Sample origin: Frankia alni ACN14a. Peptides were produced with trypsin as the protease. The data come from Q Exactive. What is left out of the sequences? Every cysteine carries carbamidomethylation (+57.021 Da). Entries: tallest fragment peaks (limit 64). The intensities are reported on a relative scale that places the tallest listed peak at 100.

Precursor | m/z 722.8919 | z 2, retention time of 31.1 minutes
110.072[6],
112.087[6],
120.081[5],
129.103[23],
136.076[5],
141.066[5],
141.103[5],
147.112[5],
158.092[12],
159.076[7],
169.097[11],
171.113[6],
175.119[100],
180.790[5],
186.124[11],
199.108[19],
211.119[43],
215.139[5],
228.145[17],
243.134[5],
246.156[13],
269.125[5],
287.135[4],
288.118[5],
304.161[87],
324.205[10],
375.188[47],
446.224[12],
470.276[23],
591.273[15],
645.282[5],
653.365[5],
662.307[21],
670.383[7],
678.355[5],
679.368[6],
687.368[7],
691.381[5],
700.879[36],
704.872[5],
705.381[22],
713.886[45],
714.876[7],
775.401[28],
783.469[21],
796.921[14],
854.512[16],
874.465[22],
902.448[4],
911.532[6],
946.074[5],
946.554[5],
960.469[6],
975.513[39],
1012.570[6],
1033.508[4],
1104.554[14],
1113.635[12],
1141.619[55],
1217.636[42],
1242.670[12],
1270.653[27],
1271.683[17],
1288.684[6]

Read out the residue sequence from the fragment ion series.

The precursor is at m/z 722.8919, its charge is 2+, and its neutral mass is 1443.769 Da.

y series, reading in from the C-terminus, initial value water plus a proton (19.018):
y1 175.119: +156.101 = R
y2 304.161: +129.042 = E
y 591.273: +287.112 = tentatively T + W, order unknown
y 662.307: +71.034 = A
y 775.401: +113.094 = L/I
y 874.465: +99.064 = V
y 975.513: +101.048 = T
y 1104.554: +129.041 = E
y 1217.636: +113.082 = L/I
Last y -> MH+ (whole peptide): 227.14 = tentatively A + R, or L/I + N, or Q + V, order unknown

We read the b series from the N-terminus, starting from a proton (1.007):
b2 228.145: +227.138 = tentatively A + R, or L/I + N, or Q + V, order unknown
b4 470.276: +242.131 = tentatively E + L/I, or K + N, order unknown
b6 670.383: +200.107 = tentatively L/I + S, or T + V, order unknown
b7 783.469: +113.086 = L/I
b8 854.512: +71.043 = A
b9 911.532: +57.020 = G
b10 1012.570: +101.038 = T
b11 1141.619: +129.049 = E
b12 1270.653: +129.034 = E
The whole peptide (MH+ - H2O) lies 156.11 above the last b ion, matching R

So far the sequence reads {227.138}LETVLAGTEER, with masses in place of the unread parts. Any L could be I.

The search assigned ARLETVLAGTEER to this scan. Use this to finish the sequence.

227.138: AR, 227.138 by calculation
Peptide mass: 1443.768 Da (calculated).

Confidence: high, 99%
Fragment annotation:
175.119	y(1)
304.161	y(2)
591.273	y(5)
662.307	y(6)
775.401	y(7)
874.465	y(8)
975.513	y(9)
1104.554	y(10)
1217.636	y(11)
687.368	y(12)^2
228.145	b(2)
470.276	b(4)
670.383	b(6)
783.469	b(7)
854.512	b(8)
911.532	b(9)
1012.570	b(10)
1141.619	b(11)
1270.653	b(12)
158.092	y(1)-NH3
287.135	y(2)-NH3
645.282	y(6)-NH3
678.355	y(12)-H2O^2
211.119	b(2)-NH3
324.205	b(3)-NH3
653.365	b(6)-NH3
1242.670	a(12)
713.886	precursor-H2O^2
141.066	int. GT-H2O
159.076	int. GT
215.139	int. LE-CO
243.134	int. LE
288.118	int. GTE
112.087	R-NH3 immonium